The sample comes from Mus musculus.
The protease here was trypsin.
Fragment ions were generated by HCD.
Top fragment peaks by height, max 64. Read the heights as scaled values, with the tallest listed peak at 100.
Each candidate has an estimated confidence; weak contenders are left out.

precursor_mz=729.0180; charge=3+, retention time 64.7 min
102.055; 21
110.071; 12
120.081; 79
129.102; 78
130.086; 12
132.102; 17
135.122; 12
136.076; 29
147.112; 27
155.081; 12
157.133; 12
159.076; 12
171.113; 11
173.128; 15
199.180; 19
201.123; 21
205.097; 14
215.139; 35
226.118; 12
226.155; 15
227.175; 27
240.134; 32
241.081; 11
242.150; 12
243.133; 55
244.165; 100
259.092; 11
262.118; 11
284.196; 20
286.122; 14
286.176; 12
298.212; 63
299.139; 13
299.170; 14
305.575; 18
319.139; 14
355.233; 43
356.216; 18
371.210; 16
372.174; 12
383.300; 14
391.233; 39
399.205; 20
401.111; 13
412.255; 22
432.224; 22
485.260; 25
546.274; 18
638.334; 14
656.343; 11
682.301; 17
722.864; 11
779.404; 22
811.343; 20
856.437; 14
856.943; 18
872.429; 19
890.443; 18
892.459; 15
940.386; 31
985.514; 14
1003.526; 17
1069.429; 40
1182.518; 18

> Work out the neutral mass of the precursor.
First m/z − 1.00728, then × 3: 2184.032 Da.

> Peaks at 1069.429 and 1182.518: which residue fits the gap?
That is a gap of 113.089, so it matches leucine or isoleucine (L/I) (residue mass 113.084).

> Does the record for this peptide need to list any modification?
Yes, as follows: carbamidomethylation on C14.

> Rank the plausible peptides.
EKPMGIFSILEEEC[Carbamidomethyl]MFPK (99%)

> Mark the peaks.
{"a1": 102.055, "immonium F": 120.081, "y1-H2O": 129.102, "y1-NH3": 130.086, "y1": 147.112, "y2-H2O": 226.155, "b2-H2O": 240.134, "y2": 244.165, "int(PMG)": 286.122, "int(ILE)": 356.216, "int(LEE)": 372.174, "y3": 391.233, "int(PMGI)": 399.205, "int(ILEE)": 485.260, "int(PMGIF)": 546.274, "b6-H2O": 638.334, "b6": 656.343, "y5": 682.301, "y6": 811.343, "b8-H2O": 872.429, "b8": 890.443, "y7": 940.386, "b9-H2O": 985.514, "b9": 1003.526, "y8": 1069.429, "y9": 1182.518}

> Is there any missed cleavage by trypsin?
None present.

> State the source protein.
Myosin-2 (Myh2, G3UW82), residues 528 to 545 (not unique: other genes encoding it, 4).

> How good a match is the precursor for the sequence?
The mass error is +0.8 ppm, as the calculated m/z is 729.0175.

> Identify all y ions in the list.
y1, y2, y3, y5, y6, y7, y8 and y9.